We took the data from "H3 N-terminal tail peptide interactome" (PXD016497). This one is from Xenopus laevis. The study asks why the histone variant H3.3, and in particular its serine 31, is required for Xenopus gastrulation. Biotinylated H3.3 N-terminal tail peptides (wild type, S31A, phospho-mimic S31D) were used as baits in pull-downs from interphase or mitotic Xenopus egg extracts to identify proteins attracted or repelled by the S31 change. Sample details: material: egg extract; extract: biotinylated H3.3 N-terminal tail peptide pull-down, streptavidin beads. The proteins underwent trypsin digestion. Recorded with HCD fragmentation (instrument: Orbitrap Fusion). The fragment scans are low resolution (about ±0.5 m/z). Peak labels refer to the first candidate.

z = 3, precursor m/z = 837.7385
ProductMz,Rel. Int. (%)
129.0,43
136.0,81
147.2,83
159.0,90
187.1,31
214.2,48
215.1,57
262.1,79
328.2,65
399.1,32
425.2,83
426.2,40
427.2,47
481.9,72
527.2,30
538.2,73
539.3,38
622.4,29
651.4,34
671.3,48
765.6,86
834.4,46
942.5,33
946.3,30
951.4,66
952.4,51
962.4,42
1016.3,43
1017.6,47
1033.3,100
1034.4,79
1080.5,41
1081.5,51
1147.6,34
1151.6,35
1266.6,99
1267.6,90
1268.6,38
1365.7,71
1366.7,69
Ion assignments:
mz,ion
1266.6,y10
159.0,imm. W
1267.6,y10 13C
765.6,y6
425.2,y3
147.2,y1
136.0,imm. Y
262.1,y2
538.2,y4
1365.7,y11
1366.7,y11 13C
951.4,y7
328.2,b3
214.2,b2
671.3,b6
427.2,b4
834.4,b7
962.4,b8
1080.5,y8
1151.6,y9
651.4,y5
Best match: VNNVEDYQAIVDAEWNILYDK [99%]
PTMs: none
Molecular formula: C113H167N27O38
Error: -1.1 ppm
Explained intensity: 61%